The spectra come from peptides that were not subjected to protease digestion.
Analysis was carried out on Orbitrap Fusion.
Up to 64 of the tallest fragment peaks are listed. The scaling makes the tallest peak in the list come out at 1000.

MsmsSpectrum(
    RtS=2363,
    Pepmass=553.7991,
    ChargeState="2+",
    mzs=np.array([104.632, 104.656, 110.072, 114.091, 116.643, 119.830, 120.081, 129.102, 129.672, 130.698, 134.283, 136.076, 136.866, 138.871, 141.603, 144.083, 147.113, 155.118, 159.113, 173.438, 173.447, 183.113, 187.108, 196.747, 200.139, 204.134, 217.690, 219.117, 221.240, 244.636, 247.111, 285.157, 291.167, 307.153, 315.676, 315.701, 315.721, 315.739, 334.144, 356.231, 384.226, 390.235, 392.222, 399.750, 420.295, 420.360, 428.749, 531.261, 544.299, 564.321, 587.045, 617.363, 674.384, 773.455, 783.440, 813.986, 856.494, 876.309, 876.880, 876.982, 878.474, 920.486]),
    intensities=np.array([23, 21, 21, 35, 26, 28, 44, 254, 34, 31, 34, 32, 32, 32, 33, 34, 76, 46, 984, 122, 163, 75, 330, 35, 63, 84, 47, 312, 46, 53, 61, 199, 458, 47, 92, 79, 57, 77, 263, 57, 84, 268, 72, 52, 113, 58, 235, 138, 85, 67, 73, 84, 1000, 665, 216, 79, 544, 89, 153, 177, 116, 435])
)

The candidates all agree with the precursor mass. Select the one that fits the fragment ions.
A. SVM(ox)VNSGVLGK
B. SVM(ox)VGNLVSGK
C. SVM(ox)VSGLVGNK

Candidate B: SVM(ox)VGNLVSGK. Matched b and y ion counts: 7 for A, 10 for B and 6 for C.

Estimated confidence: 0.99
Ion assignments:
y7 674.384
a2 159.113
y8 773.455
y9-CH4SO 856.494
y3 291.167
y9 920.486
b2 187.108
int. VM(ox)-CO 219.117
y4 390.235
b3 334.144
y1-H2O 129.102
int. GNL 285.157
y6 617.363
int. VGNL 384.226
y2 204.134
y1 147.113
int. VM(ox) 247.111